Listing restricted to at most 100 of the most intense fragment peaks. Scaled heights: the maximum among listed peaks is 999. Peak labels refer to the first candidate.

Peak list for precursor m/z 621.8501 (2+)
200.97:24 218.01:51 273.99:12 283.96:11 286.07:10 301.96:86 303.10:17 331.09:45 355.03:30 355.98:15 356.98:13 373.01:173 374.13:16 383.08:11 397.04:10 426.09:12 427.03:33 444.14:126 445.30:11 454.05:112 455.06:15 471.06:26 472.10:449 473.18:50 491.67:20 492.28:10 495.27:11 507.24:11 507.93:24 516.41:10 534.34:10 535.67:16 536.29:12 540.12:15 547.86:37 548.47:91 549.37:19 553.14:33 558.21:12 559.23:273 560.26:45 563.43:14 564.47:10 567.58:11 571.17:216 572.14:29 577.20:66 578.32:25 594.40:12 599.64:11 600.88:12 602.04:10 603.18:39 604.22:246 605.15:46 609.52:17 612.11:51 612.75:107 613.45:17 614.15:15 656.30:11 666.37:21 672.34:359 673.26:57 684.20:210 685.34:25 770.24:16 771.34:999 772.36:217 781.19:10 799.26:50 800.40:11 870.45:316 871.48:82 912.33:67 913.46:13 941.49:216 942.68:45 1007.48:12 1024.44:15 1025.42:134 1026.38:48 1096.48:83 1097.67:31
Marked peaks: 200.97 (y2-NH3); 218.01 (y2); 301.96 (b3); 331.09 (y3); 355.03 (b4-H2O); 373.01 (b4); 374.13 (b4 isotope); 444.14 (y4); 445.30 (y4 isotope); 454.05 (b5-H2O); 455.06 (b5-H2O isotope); 472.10 (b5); 473.18 (b5 isotope); 553.14 (b6-H2O); 559.23 (y5); 560.26 (y5 isotope); 571.17 (b6); 572.14 (b6 isotope); 612.75 (prec-H2O^2); 666.37 (b7-H2O); 672.34 (y6); 673.26 (y6 isotope); 684.20 (b7); 685.34 (b7 isotope); 771.34 (y7); 772.36 (y7 isotope); 799.26 (b8); 800.40 (b8 isotope); 870.45 (y8); 871.48 (y8 isotope); 912.33 (b9); 913.46 (b9 isotope); 941.49 (y9); 942.68 (y9 isotope); 1025.42 (b10); 1026.38 (b10 isotope); 1096.48 (b11); 1097.67 (b11 isotope)
Likeliest peptide: DGEAVVLDIIAK
Match confidence: 99%
Monoisotopic mass: 1241.6867 Da
Precursor mass error: -0.9 ppm
Explained intensity: 81%
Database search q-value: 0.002
Taxon: Vibrio cholerae
Order not shown by the fragments: D1-E3

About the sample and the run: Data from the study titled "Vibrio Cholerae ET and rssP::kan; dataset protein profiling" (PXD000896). Sample: Vibrio cholerae. Sample conditions: strain: N16961 (El Tor O1); material: culture supernatant; genotype: rssP::kan (rhombosortase VC1981 insertion mutant); medium: LB broth; fraction: gel segment 10. The digestion used trypsin. Measurements were performed with LTQ Orbitrap Velos as the instrument. Low-resolution MS/MS; allow 0.5 m/z on fragment masses.